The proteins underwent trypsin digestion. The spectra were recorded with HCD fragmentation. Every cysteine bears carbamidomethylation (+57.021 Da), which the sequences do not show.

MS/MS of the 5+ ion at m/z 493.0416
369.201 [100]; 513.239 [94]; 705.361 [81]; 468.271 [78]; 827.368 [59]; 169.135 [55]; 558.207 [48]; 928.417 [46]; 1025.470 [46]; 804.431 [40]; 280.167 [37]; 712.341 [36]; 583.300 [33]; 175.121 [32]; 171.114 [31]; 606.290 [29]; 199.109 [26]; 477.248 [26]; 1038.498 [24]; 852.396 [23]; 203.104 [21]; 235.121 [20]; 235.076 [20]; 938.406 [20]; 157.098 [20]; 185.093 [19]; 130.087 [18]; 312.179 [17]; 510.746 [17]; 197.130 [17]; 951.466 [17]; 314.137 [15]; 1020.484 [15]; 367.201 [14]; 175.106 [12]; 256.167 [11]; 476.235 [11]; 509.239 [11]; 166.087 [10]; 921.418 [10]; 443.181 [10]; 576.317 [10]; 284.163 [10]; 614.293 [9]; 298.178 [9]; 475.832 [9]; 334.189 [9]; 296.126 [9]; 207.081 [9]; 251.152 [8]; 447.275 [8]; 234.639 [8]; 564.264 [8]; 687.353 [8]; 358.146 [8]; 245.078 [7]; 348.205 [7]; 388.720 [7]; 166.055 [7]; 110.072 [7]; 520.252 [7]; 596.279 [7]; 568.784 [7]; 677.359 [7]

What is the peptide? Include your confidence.
VPHLEEVM(ox)SPVTTPTDEDVGHR
Posterior probability: 0.99

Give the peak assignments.
110.072 → immonium H
157.098 → internal-VG
169.135 → a2
171.114 → internal-TP-CO
175.121 → y1
185.093 → internal-SP
197.130 → b2
199.109 → internal-TP
203.104 → internal-TT
207.081 → internal-M(ox)S-CO
234.639 → y4++
235.076 → internal-M(ox)S
235.121 → internal-PH
245.078 → internal-DE
251.152 → internal-HL
280.167 → internal-PVT-H2O
284.163 → internal-SPV
296.126 → internal-PTD-H2O
298.178 → internal-PVT
312.179 → y2
314.137 → internal-PTD
334.189 → b3
348.205 → internal-PHL
369.201 → y3
443.181 → internal-PTDE
447.275 → b4
468.271 → y4
476.235 → b8++
477.248 → internal-PHLE
509.239 → internal-HLEE
510.746 → b9-H2O++
513.239 → y9++
558.207 → internal-PTDED
576.317 → b5
583.300 → y5
606.290 → internal-PHLEE
614.293 → y11++
687.353 → b6-H2O
705.361 → b6
712.341 → y6
804.431 → b7
827.368 → y7
928.417 → y8
951.466 → b8
1020.484 → b9-H2O
1025.470 → y9
1038.498 → b9

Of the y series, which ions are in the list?
y1, y2, y3, y4, y5, y6, y7, y8, y9 and y11.